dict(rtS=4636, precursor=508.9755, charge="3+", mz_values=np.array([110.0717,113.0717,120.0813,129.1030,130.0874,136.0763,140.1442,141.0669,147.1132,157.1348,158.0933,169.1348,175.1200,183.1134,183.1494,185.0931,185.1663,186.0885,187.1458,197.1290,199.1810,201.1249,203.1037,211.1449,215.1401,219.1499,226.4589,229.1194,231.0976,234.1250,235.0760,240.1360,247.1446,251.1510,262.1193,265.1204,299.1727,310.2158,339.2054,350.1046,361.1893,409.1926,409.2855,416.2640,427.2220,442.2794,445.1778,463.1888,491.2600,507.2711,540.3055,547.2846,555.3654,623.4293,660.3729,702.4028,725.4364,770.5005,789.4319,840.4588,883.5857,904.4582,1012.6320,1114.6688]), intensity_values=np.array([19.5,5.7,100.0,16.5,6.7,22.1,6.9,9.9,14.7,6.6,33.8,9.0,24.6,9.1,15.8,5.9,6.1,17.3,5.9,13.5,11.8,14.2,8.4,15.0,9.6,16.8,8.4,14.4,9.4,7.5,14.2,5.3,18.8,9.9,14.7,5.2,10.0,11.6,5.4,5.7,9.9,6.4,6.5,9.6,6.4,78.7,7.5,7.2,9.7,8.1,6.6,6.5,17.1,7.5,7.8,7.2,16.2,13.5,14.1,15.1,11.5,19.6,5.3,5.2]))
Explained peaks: 147.1132 is y1 +K, 187.1458 is y3^2+ +LL, 623.4293 is y5 +IH, 770.5005 is y6 +F, 883.5857 is y7 +L, 1012.6320 is y8 +E, 186.0885 is b2 +NA, 299.1727 is b3 +L, 129.1030 is y1-H2O, 130.0874 is y1-NH3, 158.0933 is a2, 110.0717 is H immonium, 120.0813 is F immonium
Top candidate: NALLTELFIHLLK (prob. 99%)
Chemical formula: C73H121N17O18; Error: -1.9 ppm; Bond coverage: 8 of 12; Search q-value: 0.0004; Observed mass: 1523.905 Da

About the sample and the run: The proteins underwent trypsin digestion. Peptides were fragmented with HCD.